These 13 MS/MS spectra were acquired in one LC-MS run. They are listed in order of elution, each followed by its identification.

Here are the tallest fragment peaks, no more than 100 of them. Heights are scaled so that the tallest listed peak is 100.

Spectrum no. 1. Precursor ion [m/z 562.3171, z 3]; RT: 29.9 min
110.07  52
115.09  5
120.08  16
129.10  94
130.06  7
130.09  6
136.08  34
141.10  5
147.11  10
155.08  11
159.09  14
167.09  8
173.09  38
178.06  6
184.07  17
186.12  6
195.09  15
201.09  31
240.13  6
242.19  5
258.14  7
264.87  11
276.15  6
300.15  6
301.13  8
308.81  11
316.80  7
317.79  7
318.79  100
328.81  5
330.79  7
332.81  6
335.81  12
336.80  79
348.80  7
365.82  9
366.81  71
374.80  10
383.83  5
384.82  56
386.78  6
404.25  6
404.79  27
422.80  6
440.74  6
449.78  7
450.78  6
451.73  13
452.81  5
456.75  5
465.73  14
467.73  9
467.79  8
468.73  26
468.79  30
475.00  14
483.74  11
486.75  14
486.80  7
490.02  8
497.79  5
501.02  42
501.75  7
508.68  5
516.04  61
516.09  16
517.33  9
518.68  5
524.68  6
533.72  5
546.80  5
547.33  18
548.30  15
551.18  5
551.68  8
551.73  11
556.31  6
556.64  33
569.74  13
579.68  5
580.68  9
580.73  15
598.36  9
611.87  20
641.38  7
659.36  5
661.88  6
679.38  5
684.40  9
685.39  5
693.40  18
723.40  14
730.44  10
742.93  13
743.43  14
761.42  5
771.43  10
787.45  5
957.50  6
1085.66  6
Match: AEVYHNLKNVIKEK
How sure: 0.99
Chemical formula: C76H125N21O22; Precursor mass error: -0.8 ppm; Bond coverage: 9 of 13; Source protein: Alpha-enolase (ENO1, P06733); Neutral mass: 1683.929 Da; Residues whose order the peaks leave open: A1-E2, N6-K8, N9-V10
What each peak is: imm(H) (110.07), y1-H2O (129.10), y1-NH3 (130.09), imm(Y) (136.08), y1 (147.11), a2 (173.09), b2 (201.09), y2-H2O (258.14), y2 (276.15), b3 (300.15), y3 (404.25), y4 (517.33), parent-H2O+++ (556.31), parent-NH3+++ (556.64), y10++ (611.87), y11-H2O++ (684.40), y11++ (693.40), y6 (730.44), y12++ (742.93), y12++ 13C (743.43), y9 (1085.66)

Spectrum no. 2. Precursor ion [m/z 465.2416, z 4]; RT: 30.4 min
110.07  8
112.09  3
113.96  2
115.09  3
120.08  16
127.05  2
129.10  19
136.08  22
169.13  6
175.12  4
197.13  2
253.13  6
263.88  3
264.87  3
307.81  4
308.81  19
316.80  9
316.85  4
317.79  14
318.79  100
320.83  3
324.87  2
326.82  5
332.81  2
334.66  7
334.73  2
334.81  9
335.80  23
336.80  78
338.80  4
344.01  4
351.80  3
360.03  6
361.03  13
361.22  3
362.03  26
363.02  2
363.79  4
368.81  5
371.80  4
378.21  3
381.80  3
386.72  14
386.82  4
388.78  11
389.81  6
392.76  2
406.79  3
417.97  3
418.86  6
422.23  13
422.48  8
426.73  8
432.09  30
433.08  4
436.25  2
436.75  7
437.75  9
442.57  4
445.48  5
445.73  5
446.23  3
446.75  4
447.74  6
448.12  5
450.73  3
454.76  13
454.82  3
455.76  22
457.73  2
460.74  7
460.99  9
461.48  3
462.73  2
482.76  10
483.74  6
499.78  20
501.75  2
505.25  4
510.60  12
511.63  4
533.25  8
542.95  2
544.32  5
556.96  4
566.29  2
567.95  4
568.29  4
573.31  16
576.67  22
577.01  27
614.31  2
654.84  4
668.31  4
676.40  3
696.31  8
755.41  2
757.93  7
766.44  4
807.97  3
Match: GDRGFYFSRPASRVSR
How sure: 0.90
Chemical formula: C81H124N28O23; Precursor mass error: -1.1 ppm; Bond coverage: 7 of 15; Source protein: Insulin-like growth factor 2 (IGF2, P01344); Neutral mass: 1856.937 Da; Residues whose order the peaks leave open: G1-D2, G4-F5, F7-R9, P10-R13, V14-S15
What each peak is: imm(R-NH3) (112.09), imm(F) (120.08), imm(Y) (136.08), y1 (175.12), y3 (361.22), y7-NH3++ (378.21), y7++ (386.72), y14++++ (422.23), y14++++ 13C (422.48), y11+++ (442.57), parent-H2O++++ (460.74), parent-NH3++++ (460.99), y9-NH3++ (499.78), a5 (505.25), y13+++ (510.60), b5 (533.25), y10-NH3++ (573.31), y11-NH3++ (654.84), a6 (668.31), b6 (696.31), y7-NH3 (755.41)

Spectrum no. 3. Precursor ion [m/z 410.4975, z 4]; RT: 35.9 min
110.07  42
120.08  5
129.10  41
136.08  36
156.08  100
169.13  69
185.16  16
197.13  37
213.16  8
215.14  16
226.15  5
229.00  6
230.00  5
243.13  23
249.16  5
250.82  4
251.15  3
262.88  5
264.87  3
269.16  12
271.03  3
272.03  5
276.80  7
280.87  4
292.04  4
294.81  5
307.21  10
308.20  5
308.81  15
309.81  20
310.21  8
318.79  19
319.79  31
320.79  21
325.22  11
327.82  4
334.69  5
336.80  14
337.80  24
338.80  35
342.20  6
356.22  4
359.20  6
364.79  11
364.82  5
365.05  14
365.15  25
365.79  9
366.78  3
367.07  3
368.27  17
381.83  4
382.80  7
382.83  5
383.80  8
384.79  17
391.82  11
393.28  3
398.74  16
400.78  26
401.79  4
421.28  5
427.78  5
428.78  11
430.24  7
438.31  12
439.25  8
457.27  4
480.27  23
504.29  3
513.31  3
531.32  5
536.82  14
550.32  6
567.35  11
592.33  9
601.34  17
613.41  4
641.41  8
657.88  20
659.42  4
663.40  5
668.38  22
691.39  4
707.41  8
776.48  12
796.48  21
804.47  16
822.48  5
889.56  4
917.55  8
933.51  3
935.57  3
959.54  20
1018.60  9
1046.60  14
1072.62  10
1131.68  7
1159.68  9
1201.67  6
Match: KPVIELYKSRGVLH
How sure: 0.99
Chemical formula: C76H127N21O19; Precursor mass error: -0.5 ppm; Bond coverage: 10 of 13; Source protein: Adenylate kinase 4, mitochondrial (AK4, P27144); Neutral mass: 1637.961 Da; Residues whose order the peaks leave open: S9-V12
What each peak is: imm(H) (110.07), imm(Y) (136.08), y1 (156.08), b2 (226.15), y2-H2O (251.15), y2 (269.16), b3-H2O (307.21), b3-NH3 (308.20), internal PVI (310.21), b3 (325.22), y6++ (334.69), internal VIE (342.20), internal IEL (356.22), y7++ (398.74), b4-NH3 (421.28), b4 (438.31), internal PVIE (439.25), y8++ (480.27), y13+++ (504.29), y9++ (536.82), b5-NH3 (550.32), b5 (567.35), y10-H2O++ (592.33), y10++ (601.34), y11++ (657.88), y6 (668.38), y12++ (707.41), y7 (796.48), y8 (959.54), y9 (1072.62), y10 (1201.67)

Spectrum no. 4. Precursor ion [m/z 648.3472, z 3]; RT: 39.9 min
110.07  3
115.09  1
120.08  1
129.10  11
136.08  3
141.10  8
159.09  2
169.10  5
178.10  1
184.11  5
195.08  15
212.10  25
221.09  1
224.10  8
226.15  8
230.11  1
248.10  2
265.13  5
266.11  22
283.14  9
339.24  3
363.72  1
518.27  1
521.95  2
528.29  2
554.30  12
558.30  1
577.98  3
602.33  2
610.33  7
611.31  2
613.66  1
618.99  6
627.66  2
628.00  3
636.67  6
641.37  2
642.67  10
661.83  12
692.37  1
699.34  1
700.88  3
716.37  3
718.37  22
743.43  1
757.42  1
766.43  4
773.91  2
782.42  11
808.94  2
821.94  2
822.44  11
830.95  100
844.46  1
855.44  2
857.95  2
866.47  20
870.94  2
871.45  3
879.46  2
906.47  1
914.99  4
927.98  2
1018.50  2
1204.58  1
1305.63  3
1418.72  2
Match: NPAPKITWYRNGQRLE
How sure: 0.99
Chemical formula: C87H135N27O24; Precursor mass error: +1.3 ppm; Bond coverage: 10 of 15; Source protein: Basal cell adhesion molecule (BCAM, P50895); Neutral mass: 1942.020 Da; Residues whose order the peaks leave open: Y9-R10, G12-E16
What each peak is: imm(Y) (136.08), internal PA-CO (141.10), imm(W) (159.09), internal PA (169.10), a2 (184.11), b2-NH3 (195.08), b2 (212.10), internal PK (226.15), b3-H2O (265.13), b3-NH3 (266.11), b3 (283.14), internal PKI (339.24), y8++ (518.27), y13+++ (554.30), y14+++ (577.98), y5 (602.33), y15+++ (610.33), y9++ (611.31), parent-NH3+++ (642.67), y10++ (661.83), y6-NH3 (699.34), y6 (716.37), y11++ (718.37), y12-NH3++ (773.91), y12++ (782.42), y13-H2O++ (821.94), y13-NH3++ (822.44), y13++ (830.95), y7-NH3 (855.44), y14-NH3++ (857.95), y14++ (866.47), y15-NH3++ (906.47), y15++ (914.99), y8-NH3 (1018.50), y9-NH3 (1204.58), y10-NH3 (1305.63), y11-NH3 (1418.72)

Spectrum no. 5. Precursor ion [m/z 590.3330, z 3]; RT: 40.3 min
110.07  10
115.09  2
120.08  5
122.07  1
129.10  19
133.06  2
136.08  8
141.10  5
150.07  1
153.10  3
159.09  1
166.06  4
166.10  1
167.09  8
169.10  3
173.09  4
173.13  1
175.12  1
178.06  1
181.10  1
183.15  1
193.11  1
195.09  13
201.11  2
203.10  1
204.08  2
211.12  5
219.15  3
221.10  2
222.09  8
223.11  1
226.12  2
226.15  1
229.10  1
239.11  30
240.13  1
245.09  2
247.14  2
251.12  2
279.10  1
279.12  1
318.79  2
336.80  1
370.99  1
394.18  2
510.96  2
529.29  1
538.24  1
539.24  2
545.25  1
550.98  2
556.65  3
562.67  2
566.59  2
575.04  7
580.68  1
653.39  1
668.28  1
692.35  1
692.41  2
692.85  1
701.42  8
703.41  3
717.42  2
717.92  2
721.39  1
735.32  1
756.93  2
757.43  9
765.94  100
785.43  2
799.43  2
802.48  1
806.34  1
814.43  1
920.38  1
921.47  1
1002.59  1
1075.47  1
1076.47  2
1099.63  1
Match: THPQFRSIVSALKRE
How sure: 0.90
Chemical formula: C78H129N25O22; Precursor mass error: +1.6 ppm; Bond coverage: 7 of 14; Source protein: Complement C5 (C5, P01031); Neutral mass: 1767.977 Da; Residues whose order the peaks leave open: F5-R6, S7-I8, S10-E15
What each peak is: imm(H) (110.07), imm(F) (120.08), a2 (211.12), b2-H2O (221.10), internal PQ (226.12), b2 (239.11), y13+++ (510.96), internal PQFR (529.29), y14+++ (556.65), y11++ (653.39), y6 (703.41), y12++ (717.42), y12++ 13C (717.92), y13-H2O++ (756.93), y13-NH3++ (757.43), y13++ (765.94), y7 (802.48), y9 (1002.59)

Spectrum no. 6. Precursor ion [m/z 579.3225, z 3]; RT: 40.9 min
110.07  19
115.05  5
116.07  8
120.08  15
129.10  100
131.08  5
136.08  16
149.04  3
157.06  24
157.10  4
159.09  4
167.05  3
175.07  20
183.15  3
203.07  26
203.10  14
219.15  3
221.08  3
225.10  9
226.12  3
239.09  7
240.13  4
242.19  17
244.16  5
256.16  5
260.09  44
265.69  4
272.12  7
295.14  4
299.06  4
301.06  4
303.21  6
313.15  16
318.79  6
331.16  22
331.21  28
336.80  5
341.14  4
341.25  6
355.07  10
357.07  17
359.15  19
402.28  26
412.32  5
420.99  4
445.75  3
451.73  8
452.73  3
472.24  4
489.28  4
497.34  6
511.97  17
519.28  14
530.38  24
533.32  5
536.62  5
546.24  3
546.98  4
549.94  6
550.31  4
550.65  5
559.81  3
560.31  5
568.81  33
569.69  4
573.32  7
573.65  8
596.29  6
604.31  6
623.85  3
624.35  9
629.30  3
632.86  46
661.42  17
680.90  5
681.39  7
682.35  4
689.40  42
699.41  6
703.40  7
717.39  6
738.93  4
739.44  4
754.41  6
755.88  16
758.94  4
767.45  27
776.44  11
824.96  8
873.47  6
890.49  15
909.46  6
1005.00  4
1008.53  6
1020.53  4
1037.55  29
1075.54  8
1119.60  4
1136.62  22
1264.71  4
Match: SDGVIKVFNDMKVRK
How sure: 0.99
Chemical formula: C76H130N22O22S; Precursor mass error: +0.3 ppm; Bond coverage: 13 of 14; Source protein: Cofilin-1 (CFL1, P23528); Neutral mass: 1734.946 Da; Residues whose order the peaks leave open: R14-K15
What each peak is: imm(F) (120.08), y1-H2O (129.10), internal GV (157.10), a2 (175.07), b2 (203.07), internal IK (242.19), b3 (260.09), y4++ (265.69), internal DGV (272.12), y2 (303.21), a4 (331.16), y5++ (331.21), b4-H2O (341.14), internal VIK (341.25), b4 (359.15), y3 (402.28), y7++ (445.75), b5 (472.24), internal KVFN (489.28), y13+++ (511.97), y8++ (519.28), y4 (530.38), y14+++ (550.31), y14+++ 13C (550.65), y9-H2O++ (559.81), y9-NH3++ (560.31), y9++ (568.81), parent-H2O+++ (573.32), parent-NH3+++ (573.65), y10-H2O++ (623.85), y10-NH3++ (624.35), y10++ (632.86), y5 (661.42), y11-NH3++ (680.90), b7-H2O (681.39), y11++ (689.40), b7 (699.41), y12++ (738.93), y12++ 13C (739.44), y13-NH3++ (758.94), y13++ (767.45), y6 (776.44), y14++ (824.96), y7 (890.49), y8-NH3 (1020.53), y8 (1037.55), b10 (1075.54), y9-NH3 (1119.60), y9 (1136.62), y10 (1264.71)

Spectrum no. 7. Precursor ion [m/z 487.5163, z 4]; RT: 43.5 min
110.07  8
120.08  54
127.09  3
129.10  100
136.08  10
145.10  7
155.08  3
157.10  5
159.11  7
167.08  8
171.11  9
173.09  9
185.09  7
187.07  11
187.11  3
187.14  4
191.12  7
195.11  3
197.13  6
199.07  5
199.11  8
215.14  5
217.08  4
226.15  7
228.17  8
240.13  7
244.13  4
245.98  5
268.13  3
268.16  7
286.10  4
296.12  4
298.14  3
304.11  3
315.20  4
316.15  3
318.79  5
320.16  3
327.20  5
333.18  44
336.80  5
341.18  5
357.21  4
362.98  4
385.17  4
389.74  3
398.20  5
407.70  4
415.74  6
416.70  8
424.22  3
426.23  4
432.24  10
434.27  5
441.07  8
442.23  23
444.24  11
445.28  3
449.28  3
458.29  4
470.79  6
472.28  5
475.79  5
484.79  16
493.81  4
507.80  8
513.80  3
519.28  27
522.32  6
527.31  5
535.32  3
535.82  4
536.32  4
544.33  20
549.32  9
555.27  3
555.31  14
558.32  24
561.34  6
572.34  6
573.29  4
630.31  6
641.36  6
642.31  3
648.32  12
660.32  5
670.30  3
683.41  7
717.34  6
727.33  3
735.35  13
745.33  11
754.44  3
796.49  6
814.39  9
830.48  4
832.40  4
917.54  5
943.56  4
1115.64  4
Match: TPKDIKLTAFPSESVKEG
How sure: 0.99
Chemical formula: C87H143N21O29; Precursor mass error: +0.0 ppm; Bond coverage: 14 of 17; Source protein: Vascular cell adhesion protein 1 (VCAM1, P19320); Neutral mass: 1946.036 Da; Residues whose order the peaks leave open: T1-P2, K16-G18
What each peak is: imm(F) (120.08), internal TA-CO (145.10), internal TA-H2O (155.08), internal PS-CO (157.10), internal SV-CO (159.11), internal PS-H2O (167.08), a2 (171.11), internal TA (173.09), internal PS (185.09), y2-H2O (187.07), internal SV (187.11), internal LT-CO (187.14), internal LT-H2O (197.13), internal SE-H2O (199.07), b2 (199.11), internal LT (215.14), internal SE (217.08), internal PK (226.15), internal VK (228.17), internal KD (244.13), internal SES-H2O (286.10), internal SES (304.11), internal SVK (315.20), y3-NH3 (316.15), internal TAF (320.16), b3 (327.20), y3 (333.18), internal PKD (341.18), internal KDI (357.21), b7-H2O++ (389.74), y8-H2O++ (407.70), y8++ (416.70), b4-H2O (424.22), y4 (432.24), b4 (442.23), internal ESVK (444.24), b8++ (449.28), b9-H2O++ (475.79), b9++ (484.79), y5 (519.28), b10-H2O++ (549.32), b5 (555.31), b10++ (558.32), y6-H2O (630.31), b12-H2O++ (641.36), y6 (648.32), b6 (683.41), y7-H2O (717.34), y7 (735.35), b7 (796.49), y8-H2O (814.39), y8 (832.40), b10 (1115.64)

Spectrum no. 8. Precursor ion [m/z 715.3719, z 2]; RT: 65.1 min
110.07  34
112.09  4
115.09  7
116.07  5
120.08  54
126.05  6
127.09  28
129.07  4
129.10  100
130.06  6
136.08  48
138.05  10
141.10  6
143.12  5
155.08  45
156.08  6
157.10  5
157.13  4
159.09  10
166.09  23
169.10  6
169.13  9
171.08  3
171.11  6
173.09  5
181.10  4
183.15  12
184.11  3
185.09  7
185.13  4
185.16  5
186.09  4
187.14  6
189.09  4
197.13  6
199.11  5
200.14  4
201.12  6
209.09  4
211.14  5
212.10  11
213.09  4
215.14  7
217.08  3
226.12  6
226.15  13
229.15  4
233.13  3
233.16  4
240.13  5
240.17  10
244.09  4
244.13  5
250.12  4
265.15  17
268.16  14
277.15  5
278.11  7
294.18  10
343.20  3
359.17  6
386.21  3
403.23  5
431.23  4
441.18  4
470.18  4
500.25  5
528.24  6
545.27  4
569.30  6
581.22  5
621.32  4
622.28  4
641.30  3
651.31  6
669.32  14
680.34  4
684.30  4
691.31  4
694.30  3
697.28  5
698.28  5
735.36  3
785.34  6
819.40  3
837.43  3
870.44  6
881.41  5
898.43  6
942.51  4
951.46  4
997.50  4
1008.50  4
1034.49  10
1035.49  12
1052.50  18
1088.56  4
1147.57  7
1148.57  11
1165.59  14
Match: GPIYNYKDTIVF
How sure: 0.99
Chemical formula: C69H100N14O19; Precursor mass error: +0.2 ppm; Bond coverage: 8 of 11; Source protein: C4b-binding protein alpha chain (C4BPA, P04003); Neutral mass: 1428.729 Da; Residues whose order the peaks leave open: G1-P2, Y6-D8
What each peak is: imm(F) (120.08), a2 (127.09), imm(Y) (136.08), b2 (155.08), y1 (166.09), a3 (240.17), y2 (265.15), b3 (268.16), a4 (403.23), b4 (431.23), internal YNY (441.18), b5-NH3 (528.24), b5 (545.27), internal PIYNY (651.31), b6-NH3 (691.31), b7-NH3 (819.40), b8 (951.46), b9-H2O (1034.49), b9-H2O 13C (1035.49), b9 (1052.50), b10-H2O (1147.57), b10 (1165.59)

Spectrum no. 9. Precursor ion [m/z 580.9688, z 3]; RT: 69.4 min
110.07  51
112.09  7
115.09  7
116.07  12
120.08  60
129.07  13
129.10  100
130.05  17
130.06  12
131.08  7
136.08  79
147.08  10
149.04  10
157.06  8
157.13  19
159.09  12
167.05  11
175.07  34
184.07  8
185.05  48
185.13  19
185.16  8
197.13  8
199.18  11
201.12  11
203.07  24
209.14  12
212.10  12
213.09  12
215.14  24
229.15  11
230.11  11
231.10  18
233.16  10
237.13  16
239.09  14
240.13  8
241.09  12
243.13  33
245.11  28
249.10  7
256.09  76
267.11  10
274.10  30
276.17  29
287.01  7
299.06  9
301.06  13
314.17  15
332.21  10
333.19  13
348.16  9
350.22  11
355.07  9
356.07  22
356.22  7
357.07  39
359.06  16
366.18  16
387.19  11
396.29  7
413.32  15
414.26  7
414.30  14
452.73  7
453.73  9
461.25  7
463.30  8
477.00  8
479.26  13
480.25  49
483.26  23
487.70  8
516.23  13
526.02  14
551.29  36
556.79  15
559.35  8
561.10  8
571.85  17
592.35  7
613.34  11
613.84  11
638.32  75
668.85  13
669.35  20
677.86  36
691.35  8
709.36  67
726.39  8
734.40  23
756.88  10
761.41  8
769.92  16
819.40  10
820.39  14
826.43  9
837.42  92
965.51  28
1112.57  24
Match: DSALEIFKQASAFSRA
How sure: 0.99
Chemical formula: C77H121N21O25; Precursor mass error: +0.2 ppm; Bond coverage: 13 of 15; Source protein: Transforming growth factor-beta-induced protein ig-h3 (TGFBI, Q15582); Neutral mass: 1739.885 Da; Residues whose order the peaks leave open: D1-S2, S14-R15
What each peak is: imm(R-NH3) (112.09), imm(F) (120.08), internal AL-CO (157.13), a2 (175.07), b2-H2O (185.05), internal AL (185.13), b2 (203.07), internal ASA-H2O (212.10), internal LE-CO (215.14), internal ASA (230.11), internal LE (243.13), b3-H2O (256.09), b3 (274.10), internal FK (276.17), internal ALE (314.17), y3 (333.19), internal LEI (356.22), b4 (387.19), y4 (480.25), y9++ (483.26), b5 (516.23), y5 (551.29), y10++ (556.79), y11++ (613.34), y11++ 13C (613.84), y6 (638.32), y12-H2O++ (668.85), y12-NH3++ (669.35), y12++ (677.86), y7-H2O (691.35), y7 (709.36), y13++ (734.40), y14++ (769.92), y8-H2O (819.40), y8-NH3 (820.39), b15++ (826.43), y8 (837.42), y9 (965.51), y10 (1112.57)

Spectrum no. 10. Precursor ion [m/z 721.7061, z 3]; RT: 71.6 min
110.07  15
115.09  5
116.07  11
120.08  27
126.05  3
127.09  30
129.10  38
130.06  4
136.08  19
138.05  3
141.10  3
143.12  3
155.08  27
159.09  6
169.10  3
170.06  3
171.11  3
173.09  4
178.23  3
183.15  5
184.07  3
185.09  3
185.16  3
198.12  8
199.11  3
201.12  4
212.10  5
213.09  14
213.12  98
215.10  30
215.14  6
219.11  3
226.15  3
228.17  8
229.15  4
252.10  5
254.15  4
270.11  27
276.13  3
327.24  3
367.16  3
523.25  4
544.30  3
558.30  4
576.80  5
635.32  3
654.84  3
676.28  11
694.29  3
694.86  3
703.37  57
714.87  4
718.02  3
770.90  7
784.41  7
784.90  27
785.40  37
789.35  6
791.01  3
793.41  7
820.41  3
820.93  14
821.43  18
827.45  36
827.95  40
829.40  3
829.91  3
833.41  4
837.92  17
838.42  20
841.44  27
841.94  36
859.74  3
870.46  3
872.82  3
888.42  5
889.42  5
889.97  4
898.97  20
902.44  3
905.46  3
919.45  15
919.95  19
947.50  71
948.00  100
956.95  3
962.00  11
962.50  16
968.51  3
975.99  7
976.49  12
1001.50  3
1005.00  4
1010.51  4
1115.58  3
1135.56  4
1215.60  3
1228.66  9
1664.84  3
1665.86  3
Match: GPDPGVPAYRFVRFDYIPP
How sure: 0.98
Chemical formula: C104H147N25O26; Precursor mass error: +0.7 ppm; Bond coverage: 10 of 18; Source protein: Thrombospondin-2 (THBS2, P35442); Neutral mass: 2162.096 Da; Residues whose order the peaks leave open: G1-P2, P7-R10, F11-D15
What each peak is: y1 (116.07), imm(F) (120.08), a2 (127.09), imm(Y) (136.08), b2 (155.08), y2 (213.12), b3-H2O (252.10), internal PGV (254.15), b3 (270.11), b4 (367.16), b6 (523.25), y13++ (820.93), y13++ 13C (821.43), b15-NH3++ (829.40), b15++ (837.92), b15++ 13C (838.42), y14++ (870.46), y15-H2O++ (889.97), y15++ (898.97), b16++ (919.45), b16++ 13C (919.95), y16++ (947.50), y16++ 13C (948.00), b17++ (975.99), b17++ 13C (976.49), y17++ (1005.00), b10 (1010.51)

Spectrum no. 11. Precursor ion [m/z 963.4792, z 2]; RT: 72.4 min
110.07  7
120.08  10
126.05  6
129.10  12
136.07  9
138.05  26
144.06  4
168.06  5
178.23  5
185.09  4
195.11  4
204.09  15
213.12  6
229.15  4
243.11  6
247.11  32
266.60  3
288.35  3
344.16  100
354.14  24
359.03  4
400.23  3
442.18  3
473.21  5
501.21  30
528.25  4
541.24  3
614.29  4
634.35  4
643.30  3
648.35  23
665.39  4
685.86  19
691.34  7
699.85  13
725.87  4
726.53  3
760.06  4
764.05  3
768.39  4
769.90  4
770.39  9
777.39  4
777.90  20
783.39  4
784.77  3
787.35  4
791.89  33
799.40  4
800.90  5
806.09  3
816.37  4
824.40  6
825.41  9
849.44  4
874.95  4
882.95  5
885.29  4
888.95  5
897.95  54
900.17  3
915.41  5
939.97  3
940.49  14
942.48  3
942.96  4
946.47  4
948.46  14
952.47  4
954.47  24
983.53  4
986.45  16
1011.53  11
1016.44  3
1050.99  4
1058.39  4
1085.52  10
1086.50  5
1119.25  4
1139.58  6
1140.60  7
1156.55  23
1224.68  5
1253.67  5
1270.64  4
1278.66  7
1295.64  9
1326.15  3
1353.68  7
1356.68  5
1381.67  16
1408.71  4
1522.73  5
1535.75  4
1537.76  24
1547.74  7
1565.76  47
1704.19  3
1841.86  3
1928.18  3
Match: [Gln->pyro-Glu]-QGGQFLRAVAQRCPSPPM
How sure: 0.99
Chemical formula: C83H132N26O23S2; Precursor mass error: +2.0 ppm; Bond coverage: 13 of 17; Source protein: Palmitoyl-protein thioesterase 1 (PPT1, P50897); Neutral mass: 1924.944 Da; Residues whose order the peaks leave open: Q1-Q4, P14-S15
What each peak is: imm(F) (120.08), internal PS (185.09), internal PP (195.11), internal GGQ (243.11), y2 (247.11), y3 (344.16), b4 (354.14), a5 (473.21), b5 (501.21), y5 (528.25), b6 (614.29), b12++ (648.35), b13-NH3++ (691.34), b13++ (699.85), b7 (770.39), y14-H2O++ (777.90), y7 (787.35), b15++ (791.89), b8-NH3 (824.40), b17++ (888.95), y8 (915.41), b9 (940.49), parent-H2O++ (954.47), a10 (983.53), y9 (986.45), b10 (1011.53), y10 (1085.52), b11 (1139.58), b11 13C (1140.60), y11 (1156.55), b12-NH3 (1278.66), b13-NH3 (1381.67), y13-NH3 (1408.71), b15-NH3 (1565.76)

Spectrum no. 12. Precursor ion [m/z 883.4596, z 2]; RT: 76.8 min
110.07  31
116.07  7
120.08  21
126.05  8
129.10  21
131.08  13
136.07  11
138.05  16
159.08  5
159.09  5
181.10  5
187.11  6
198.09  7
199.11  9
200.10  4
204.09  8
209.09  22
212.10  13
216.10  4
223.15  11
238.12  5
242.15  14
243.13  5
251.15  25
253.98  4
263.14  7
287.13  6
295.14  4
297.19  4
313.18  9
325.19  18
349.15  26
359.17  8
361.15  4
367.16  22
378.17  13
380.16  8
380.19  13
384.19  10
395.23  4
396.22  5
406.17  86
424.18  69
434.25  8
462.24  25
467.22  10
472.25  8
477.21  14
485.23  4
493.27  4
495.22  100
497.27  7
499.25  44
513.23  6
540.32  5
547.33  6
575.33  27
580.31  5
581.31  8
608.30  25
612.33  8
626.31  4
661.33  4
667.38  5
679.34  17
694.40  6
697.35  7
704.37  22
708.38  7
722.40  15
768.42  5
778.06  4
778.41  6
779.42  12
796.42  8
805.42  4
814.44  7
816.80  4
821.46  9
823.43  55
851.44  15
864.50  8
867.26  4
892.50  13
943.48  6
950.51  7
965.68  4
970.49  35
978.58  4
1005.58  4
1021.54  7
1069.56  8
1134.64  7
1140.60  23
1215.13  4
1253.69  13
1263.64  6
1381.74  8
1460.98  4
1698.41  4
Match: EPGTGALAVFPNIHLET
How sure: 0.99
Chemical formula: C80H124N20O25; Precursor mass error: -0.0 ppm; Bond coverage: 8 of 16; Source protein: Calsyntenin-1 (CLSTN1, O94985); Neutral mass: 1764.905 Da; Residues whose order the peaks leave open: E1-T4, G5-A6, P11-N12, H14-T17
What each peak is: imm(H) (110.07), imm(F) (120.08), internal GT-CO (131.08), internal GT (159.08), internal GTG-H2O (198.09), a2 (199.11), b2-H2O (209.09), internal PN (212.10), internal GTG (216.10), internal IH-CO (223.15), internal GAL (242.15), internal LE (243.13), internal IH (251.15), internal GTGA (287.13), internal GALA (313.18), internal PNI (325.19), internal FPN (359.17), b4-H2O (367.16), internal HLE (380.19), internal PGTGA (384.19), b5-H2O (424.18), internal PNIH (462.24), internal FPNI (472.25), a6 (485.23), internal IHLE (493.27), b6-H2O (495.22), internal PGTGAL (497.27), y4 (499.25), b6 (513.23), internal PNIHL (575.33), b7-H2O (608.30), y5 (612.33), b7 (626.31), b8-H2O (679.34), b8 (697.35), internal PNIHLE (704.37), a9 (768.42), b9-H2O (778.41), b9 (796.42), y7-H2O (805.42), y7 (823.43), b10 (943.48), y8 (970.49), y9 (1069.56), y10 (1140.60), y11 (1253.69), y13 (1381.74)

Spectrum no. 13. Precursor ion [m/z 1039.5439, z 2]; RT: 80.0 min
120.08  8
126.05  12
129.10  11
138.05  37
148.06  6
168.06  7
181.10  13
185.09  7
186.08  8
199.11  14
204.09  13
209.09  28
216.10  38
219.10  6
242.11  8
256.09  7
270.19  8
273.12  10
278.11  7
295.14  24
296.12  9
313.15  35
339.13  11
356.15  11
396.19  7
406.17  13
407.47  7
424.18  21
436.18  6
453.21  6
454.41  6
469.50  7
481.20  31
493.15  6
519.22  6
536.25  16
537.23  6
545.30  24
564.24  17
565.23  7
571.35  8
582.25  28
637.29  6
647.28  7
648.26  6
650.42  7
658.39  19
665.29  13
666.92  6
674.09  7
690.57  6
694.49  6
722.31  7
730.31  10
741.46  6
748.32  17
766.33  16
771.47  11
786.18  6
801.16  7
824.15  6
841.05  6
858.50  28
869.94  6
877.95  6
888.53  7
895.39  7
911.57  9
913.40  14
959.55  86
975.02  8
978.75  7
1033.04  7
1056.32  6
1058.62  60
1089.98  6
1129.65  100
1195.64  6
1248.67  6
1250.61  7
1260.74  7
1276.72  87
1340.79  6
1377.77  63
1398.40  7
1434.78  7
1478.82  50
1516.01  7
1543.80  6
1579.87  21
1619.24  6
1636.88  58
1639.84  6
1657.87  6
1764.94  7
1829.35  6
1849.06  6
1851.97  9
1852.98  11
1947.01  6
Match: EPSQGTTTFAVTSILRVAAE
How sure: 0.99
Chemical formula: C90H148N24O32; Precursor mass error: +2.0 ppm; Bond coverage: 17 of 19; Source protein: Immunoglobulin heavy constant alpha 1 (IGHA1, P01876); Neutral mass: 2077.073 Da; Residues whose order the peaks leave open: R16-A18
What each peak is: imm(F) (120.08), y1 (148.06), internal PS (185.09), a2 (199.11), b2-H2O (209.09), internal SQ (216.10), y2 (219.10), internal LR (270.19), internal SQG (273.12), internal PSQ-H2O (295.14), b3-H2O (296.12), internal PSQ (313.15), b4-H2O (424.18), b5-H2O (481.20), y5 (545.30), b6-H2O (582.25), y6 (658.39), y7 (771.47), y8 (858.50), y9 (959.55), y19++ (975.02), y10 (1058.62), y11 (1129.65), y12 (1276.72), y13 (1377.77), y14 (1478.82), y15 (1579.87), y16 (1636.88), y17 (1764.94), y18 (1851.97), y18 13C (1852.98)

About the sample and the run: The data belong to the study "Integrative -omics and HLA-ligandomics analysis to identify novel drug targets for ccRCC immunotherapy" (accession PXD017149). Sample origin: Homo sapiens. Conditions of this sample: material: tumor tissue; clinical group: clear cell renal cell carcinoma; extract: HLA class II peptides (Tü39 and L243 immunoprecipitation). Was there a digestion step? No, the peptides were measured without protease treatment. The fragmentation method was HCD, and the measurements were made on LTQ Orbitrap.